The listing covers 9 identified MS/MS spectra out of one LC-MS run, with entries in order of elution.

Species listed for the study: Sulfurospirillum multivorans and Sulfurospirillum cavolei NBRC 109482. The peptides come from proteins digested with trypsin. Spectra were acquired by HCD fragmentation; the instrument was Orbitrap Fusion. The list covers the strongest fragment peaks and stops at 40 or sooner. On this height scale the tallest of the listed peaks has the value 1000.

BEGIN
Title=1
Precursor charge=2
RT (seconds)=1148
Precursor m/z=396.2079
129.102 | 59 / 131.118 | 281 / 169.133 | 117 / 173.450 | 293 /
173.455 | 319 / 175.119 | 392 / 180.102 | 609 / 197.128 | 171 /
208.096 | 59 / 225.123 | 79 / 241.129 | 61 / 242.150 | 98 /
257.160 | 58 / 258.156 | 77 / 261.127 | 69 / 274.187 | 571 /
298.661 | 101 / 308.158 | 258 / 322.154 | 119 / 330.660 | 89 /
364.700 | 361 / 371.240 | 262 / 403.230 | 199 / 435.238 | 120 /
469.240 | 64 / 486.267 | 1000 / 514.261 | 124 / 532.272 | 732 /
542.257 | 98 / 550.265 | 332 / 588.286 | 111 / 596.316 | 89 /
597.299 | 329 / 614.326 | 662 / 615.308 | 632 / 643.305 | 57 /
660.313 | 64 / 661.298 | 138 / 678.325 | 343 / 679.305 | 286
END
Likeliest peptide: ISGMIDR 0.90
Modifications: none; Elemental formula: C32H58N10O11S; Theoretical neutral mass: 790.4007 Da; Precursor mass error: +0.7 ppm; Bond coverage: 3 of 6; Taxon: Sulfurospirillum multivorans; Observed mass: 790.401 Da
Assigned peaks: y1 (175.12) | y6 (678.33) | y3 (403.23) | y6-17 (661.30) | y6-18^2+ (330.66) | y6-18 (660.31)

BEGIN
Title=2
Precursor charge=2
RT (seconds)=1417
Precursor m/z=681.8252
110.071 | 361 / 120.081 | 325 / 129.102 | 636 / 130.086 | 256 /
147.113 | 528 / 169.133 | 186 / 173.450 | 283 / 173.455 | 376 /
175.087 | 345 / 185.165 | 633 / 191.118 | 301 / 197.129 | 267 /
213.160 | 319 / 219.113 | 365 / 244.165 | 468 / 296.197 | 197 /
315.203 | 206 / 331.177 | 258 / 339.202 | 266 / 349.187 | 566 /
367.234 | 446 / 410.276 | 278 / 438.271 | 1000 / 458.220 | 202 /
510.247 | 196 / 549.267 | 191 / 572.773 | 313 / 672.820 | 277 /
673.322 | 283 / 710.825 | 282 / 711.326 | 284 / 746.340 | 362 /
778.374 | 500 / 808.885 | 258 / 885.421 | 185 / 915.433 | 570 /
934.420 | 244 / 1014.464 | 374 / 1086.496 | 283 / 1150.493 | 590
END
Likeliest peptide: IVTDSTPM(+15.99)EEPK 0.90
Modifications: oxidation on M8; Elemental formula: C57H95N13O23S; Theoretical neutral mass: 1361.6384 Da; Precursor mass error: -1.9 ppm; Bond coverage: 5 of 11; Taxon: Sulfurospirillum multivorans; Observed mass: 1361.636 Da
Assigned peaks: y1-18 (129.10) | a2 (185.17) | y10 (1150.49) | y1 (147.11) | y2 (244.17) | y6 (746.34) | b2 (213.16) | y10-64 (1086.50) | p-18^2+ isotope (673.32) | p-18^2+ (672.82) | y1-17 (130.09) | y8 (934.42) | b3-18 (296.20)

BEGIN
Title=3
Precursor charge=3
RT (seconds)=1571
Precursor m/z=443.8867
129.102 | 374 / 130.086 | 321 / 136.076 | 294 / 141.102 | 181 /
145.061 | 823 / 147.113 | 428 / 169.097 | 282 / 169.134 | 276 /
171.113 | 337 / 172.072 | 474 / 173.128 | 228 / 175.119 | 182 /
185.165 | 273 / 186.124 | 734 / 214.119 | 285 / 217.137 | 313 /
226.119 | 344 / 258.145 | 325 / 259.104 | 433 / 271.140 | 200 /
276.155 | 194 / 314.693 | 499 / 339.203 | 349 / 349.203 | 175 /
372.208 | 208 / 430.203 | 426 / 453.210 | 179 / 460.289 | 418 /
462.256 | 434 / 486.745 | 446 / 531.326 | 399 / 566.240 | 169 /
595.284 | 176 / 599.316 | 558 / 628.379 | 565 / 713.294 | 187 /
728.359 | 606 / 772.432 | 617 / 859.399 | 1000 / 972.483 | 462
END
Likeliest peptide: SGNVLMEHSVEK 0.99
Modifications: none; Elemental formula: C55H92N16O20S; Theoretical neutral mass: 1328.6395 Da; Precursor mass error: -0.9 ppm; Bond coverage: 9 of 11; Taxon: Sulfurospirillum multivorans; Observed mass: 1328.638 Da
Assigned peaks: y7 (859.40) | b2 (145.06) | internal NV-28 (186.12) | y6 (728.36) | y5 (599.32) | internal GN (172.07) | y8 (972.48) | y8^2+ (486.75) | y4 (462.26) | b3 (259.10) | y1 (147.11) | y7^2+ (430.20) | y1-18 (129.10) | y2-18 (258.15) | y1-17 (130.09) | internal NV (214.12) | internal GNV (271.14) | y2 (276.16) | internal EHSV (453.21)
Looks chimeric with: IGSPALTAR [z=2] - b2 (171.11) | y1 (175.12) | y4 (460.29) | y5 (531.33) | y6 (628.38) | y8 (772.43)

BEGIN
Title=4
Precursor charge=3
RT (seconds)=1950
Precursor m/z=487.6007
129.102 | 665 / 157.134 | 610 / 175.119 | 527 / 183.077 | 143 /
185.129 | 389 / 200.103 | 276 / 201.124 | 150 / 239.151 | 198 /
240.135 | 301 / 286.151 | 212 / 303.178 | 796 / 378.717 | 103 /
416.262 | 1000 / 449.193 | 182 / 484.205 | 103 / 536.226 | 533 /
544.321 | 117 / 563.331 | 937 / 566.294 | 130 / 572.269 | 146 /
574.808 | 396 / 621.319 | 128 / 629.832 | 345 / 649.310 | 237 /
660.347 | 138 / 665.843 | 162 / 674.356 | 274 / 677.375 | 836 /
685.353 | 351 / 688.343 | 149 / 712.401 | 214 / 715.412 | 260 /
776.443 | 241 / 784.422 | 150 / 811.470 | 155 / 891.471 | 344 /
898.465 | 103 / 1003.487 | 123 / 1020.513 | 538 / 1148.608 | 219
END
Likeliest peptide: IAQKEDVNFIQR 0.99
Modifications: none; Elemental formula: C64H105N19O20; Theoretical neutral mass: 1459.7783 Da; Precursor mass error: +1.3 ppm; Bond coverage: 11 of 11; Taxon: Sulfurospirillum multivorans; Observed mass: 1459.780 Da
Assigned peaks: y3 (416.26) | y4 (563.33) | y5 (677.38) | y2 (303.18) | a2 (157.13) | y8 (1020.51) | y1 (175.12) | y9^2+ (574.81) | b2 (185.13) | b6 (685.35) | y10-18^2+ (629.83) | y7 (891.47) | internal AQ (200.10) | y11^2+ (674.36) | y6 (776.44) | y9 (1148.61) | y2-17 (286.15) | y11-17^2+ (665.84) | b7 (784.42) | y5-17 (660.35) | y9-17^2+ (566.29) | y8-17 (1003.49) | b8 (898.47)

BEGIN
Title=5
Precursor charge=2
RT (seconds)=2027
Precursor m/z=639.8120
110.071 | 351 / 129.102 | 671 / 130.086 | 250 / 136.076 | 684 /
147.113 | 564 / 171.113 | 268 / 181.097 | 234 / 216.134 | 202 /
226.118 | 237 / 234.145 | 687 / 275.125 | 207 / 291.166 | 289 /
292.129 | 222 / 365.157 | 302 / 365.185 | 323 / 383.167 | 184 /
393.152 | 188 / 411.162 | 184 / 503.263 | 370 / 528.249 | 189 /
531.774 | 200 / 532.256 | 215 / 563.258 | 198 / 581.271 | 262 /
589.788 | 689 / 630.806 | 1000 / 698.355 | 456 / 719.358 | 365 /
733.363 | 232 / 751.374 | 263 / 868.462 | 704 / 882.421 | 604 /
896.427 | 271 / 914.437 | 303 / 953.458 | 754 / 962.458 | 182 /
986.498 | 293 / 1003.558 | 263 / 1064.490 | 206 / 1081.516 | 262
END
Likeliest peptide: ESGHGIGLYMSK 0.99
Modifications: none; Elemental formula: C55H87N15O18S; Theoretical neutral mass: 1277.6074 Da; Precursor mass error: +1.6 ppm; Bond coverage: 8 of 11; Taxon: Sulfurospirillum multivorans; Observed mass: 1277.609 Da
Assigned peaks: p-18^2+ (630.81) | y8 (868.46) | y2 (234.15) | imm. Y (136.08) | y1-18 (129.10) | y1 (147.11) | y6 (698.36) | y9^2+ (503.26) | imm. H (110.07) | y3 (365.19) | b9 (914.44) | b9-18 (896.43) | internal GI (171.11) | b8 (751.37) | b6 (581.27) | y1-17 (130.09) | b8-18 (733.36) | y2-18 (216.13) | y10^2+ (531.77) | b6-18 (563.26) | y4 (528.25) | b4-18 (393.15) | a4 (383.17) | b4 (411.16)

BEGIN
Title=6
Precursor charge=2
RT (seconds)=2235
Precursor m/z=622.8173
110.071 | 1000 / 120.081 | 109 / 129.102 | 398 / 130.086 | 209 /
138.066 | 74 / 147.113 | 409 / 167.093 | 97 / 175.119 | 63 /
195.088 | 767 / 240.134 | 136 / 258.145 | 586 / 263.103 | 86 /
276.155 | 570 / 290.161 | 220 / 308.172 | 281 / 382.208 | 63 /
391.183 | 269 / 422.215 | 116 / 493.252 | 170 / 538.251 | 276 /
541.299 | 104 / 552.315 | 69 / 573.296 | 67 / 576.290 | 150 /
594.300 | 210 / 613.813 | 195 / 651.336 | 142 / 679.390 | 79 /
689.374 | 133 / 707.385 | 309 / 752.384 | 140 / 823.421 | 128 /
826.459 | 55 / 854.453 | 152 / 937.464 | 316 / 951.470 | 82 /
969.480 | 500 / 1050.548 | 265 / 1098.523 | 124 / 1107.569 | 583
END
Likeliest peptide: HGINATLFDEK 0.99
Modifications: none; Elemental formula: C55H85N15O18; Theoretical neutral mass: 1243.6197 Da; Precursor mass error: +0.3 ppm; Bond coverage: 10 of 10; Taxon: Sulfurospirillum multivorans; Observed mass: 1243.620 Da
Assigned peaks: imm. H (110.07) | b2 (195.09) | y2-18 (258.15) | y10 (1107.57) | y2 (276.16) | b9 (969.48) | y1 (147.11) | y1-18 (129.10) | y8 (937.46) | b7 (707.39) | b3 (308.17) | y4 (538.25) | y3 (391.18) | y9 (1050.55) | b3-18 (290.16) | b6 (594.30) | y1-17 (130.09) | p-18^2+ (613.81) | b5 (493.25) | b8 (854.45) | b6-18 (576.29) | y5 (651.34) | y6 (752.38) | b7-18 (689.37) | y7 (823.42) | b10 (1098.52) | b4 (422.22) | imm. F (120.08) | a2 (167.09) | internal FD (263.10) | b9-18 (951.47) | a7 (679.39) | a8 (826.46)

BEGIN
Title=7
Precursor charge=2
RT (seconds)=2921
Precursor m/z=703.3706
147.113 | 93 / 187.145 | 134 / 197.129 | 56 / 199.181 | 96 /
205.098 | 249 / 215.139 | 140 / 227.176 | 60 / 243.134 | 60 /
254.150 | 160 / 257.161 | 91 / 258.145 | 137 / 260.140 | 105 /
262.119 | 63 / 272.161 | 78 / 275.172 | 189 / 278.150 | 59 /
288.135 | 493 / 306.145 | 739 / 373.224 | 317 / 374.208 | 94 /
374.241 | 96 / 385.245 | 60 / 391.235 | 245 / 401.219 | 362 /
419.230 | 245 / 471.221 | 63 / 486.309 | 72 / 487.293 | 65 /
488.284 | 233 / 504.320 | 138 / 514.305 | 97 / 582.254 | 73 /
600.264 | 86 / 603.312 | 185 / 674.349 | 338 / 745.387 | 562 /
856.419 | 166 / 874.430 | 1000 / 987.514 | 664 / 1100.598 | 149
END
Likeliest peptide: FGTLIEAADNVQK 0.99
Modifications: none; Elemental formula: C62H100N16O21; Theoretical neutral mass: 1404.7249 Da; Precursor mass error: +1.2 ppm; Bond coverage: 11 of 12; Taxon: Sulfurospirillum multivorans; Observed mass: 1404.727 Da
Assigned peaks: y8 (874.43) | b3 (306.15) | y9 (987.51) | y7 (745.39) | b3-18 (288.14) | b4-18 (401.22) | y6 (674.35) | b2 (205.10) | b4 (419.23) | a4 (391.24) | y4 (488.28) | y2 (275.17) | y5 (603.31) | y8-18 (856.42) | internal GTL-18 (254.15) | y10 (1100.60) | internal TL (215.14) | y2-17 (258.15) | internal TL-28 (187.15) | b5-18 (514.31) | y3 (374.24) | internal LI-28 (199.18) | y1 (147.11) | y2-18 (257.16) | internal GTL (272.16) | internal LI (227.18) | internal GTLI (385.25) | internal IE (243.13) | a3 (278.15) | internal TL-18 (197.13)

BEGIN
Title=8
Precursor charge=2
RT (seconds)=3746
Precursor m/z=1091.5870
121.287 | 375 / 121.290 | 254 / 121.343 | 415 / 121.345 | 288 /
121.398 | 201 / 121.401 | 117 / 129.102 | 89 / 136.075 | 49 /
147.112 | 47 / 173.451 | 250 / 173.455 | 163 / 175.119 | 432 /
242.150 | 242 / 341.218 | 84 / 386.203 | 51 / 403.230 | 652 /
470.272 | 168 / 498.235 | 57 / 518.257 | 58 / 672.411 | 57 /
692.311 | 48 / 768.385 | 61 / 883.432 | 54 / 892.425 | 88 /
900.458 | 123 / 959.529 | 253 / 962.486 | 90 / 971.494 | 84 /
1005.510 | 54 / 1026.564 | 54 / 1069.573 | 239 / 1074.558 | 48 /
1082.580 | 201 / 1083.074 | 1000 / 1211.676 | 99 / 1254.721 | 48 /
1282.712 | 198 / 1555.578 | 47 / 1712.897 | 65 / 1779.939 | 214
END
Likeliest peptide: RALELTQQTGIAPWVDVER 0.90
Modifications: none; Elemental formula: C96H156N28O30; Theoretical neutral mass: 2181.1542 Da; Precursor mass error: +2.4 ppm; Bond coverage: 6 of 18; Taxon: Sulfurospirillum multivorans; Observed mass: 2181.159 Da
Assigned peaks: p-17^2+ (1083.07) | y3 (403.23) | y1 (175.12) | internal GIA (242.15) | b16 (1779.94) | p-18^2+ (1082.58) | b12 (1282.71) | b4 (470.27) | y7 (900.46) | b11 (1211.68) | y8 (971.49) | y15 (1712.90) | y4 (518.26) | internal PWVD (498.24) | y7-17 (883.43) | y3-17 (386.20) | a12 (1254.72)

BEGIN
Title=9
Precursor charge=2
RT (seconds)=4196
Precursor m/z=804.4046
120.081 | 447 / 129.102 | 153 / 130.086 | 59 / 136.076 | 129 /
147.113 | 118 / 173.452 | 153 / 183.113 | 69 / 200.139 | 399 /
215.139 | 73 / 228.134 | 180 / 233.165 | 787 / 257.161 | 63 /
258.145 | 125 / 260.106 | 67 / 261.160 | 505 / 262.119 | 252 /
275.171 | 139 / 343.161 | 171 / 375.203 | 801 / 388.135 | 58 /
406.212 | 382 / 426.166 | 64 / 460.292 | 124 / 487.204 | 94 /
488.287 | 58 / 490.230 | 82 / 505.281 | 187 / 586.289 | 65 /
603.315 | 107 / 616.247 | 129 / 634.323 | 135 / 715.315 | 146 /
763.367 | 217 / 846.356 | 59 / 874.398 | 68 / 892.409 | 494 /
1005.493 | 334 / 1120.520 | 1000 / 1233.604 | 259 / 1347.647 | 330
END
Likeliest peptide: LFNIDIEEEVMQK 0.99
Modifications: none; Elemental formula: C71H114N16O24S; Theoretical neutral mass: 1606.7913 Da; Precursor mass error: +2.1 ppm; Bond coverage: 11 of 12; Taxon: Sulfurospirillum multivorans; Observed mass: 1606.795 Da
Assigned peaks: y9 (1120.52) | b3 (375.20) | a2 (233.17) | b2 (261.16) | y7 (892.41) | imm. F (120.08) | internal NI-28 (200.14) | y3 (406.21) | y8 (1005.49) | y11 (1347.65) | y10 (1233.60) | internal FN (262.12) | y6 (763.37) | y4 (505.28) | internal NI (228.13) | internal NID (343.16) | y1-18 (129.10) | y2 (275.17) | y5 (634.32) | y2-17 (258.15) | a4 (460.29) | y1 (147.11) | b5 (603.32) | internal DIEE (487.20) | internal FNID (490.23) | y7-18 (874.40) | internal MQ (260.11) | b5-17 (586.29) | y2-18 (257.16) | y1-17 (130.09) | internal EEE (388.14) | b4 (488.29)